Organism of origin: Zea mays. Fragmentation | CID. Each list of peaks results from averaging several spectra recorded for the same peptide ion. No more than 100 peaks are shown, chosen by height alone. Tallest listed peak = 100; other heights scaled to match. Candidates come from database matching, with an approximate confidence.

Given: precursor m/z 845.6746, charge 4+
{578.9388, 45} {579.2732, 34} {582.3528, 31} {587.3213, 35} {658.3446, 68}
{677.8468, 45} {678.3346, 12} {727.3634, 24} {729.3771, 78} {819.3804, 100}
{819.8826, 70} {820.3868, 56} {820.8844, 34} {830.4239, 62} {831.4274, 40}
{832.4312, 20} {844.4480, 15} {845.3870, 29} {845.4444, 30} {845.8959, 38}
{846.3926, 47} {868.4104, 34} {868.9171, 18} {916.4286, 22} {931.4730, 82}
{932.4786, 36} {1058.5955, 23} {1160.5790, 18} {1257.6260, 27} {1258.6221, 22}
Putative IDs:
1) LVQGLASVSDDDQTHAPPPPPPSAATTAADTVPR, 90%
Modifications: none; Formula: C145H231N41O52; Calculated monoisotopic mass: 3378.6692 Da; Share of listed intensity explained: 70%; Backbone bonds with an ion: 11 of 33
Ion assignments: 582.3528 (b(6)) | 658.3446 (y(6)) | 677.8468 (y(14)^2) | 727.3634 (y(22)^3) | 729.3771 (y(7)) | 819.3804 (b(16)^2) | 819.8826 (b(16)^2+i) | 820.3868 (b(16)^2+2i) | 820.8844 (b(16)^2+3i) | 830.4239 (y(8)) | 831.4274 (y(8)+i) | 832.4312 (y(8)+2i) | 916.4286 (b(18)^2) | 931.4730 (y(9)) | 932.4786 (y(9)+i) | 1160.5790 (y(12)) | 1257.6260 (y(13)) | 1258.6221 (y(13)+i)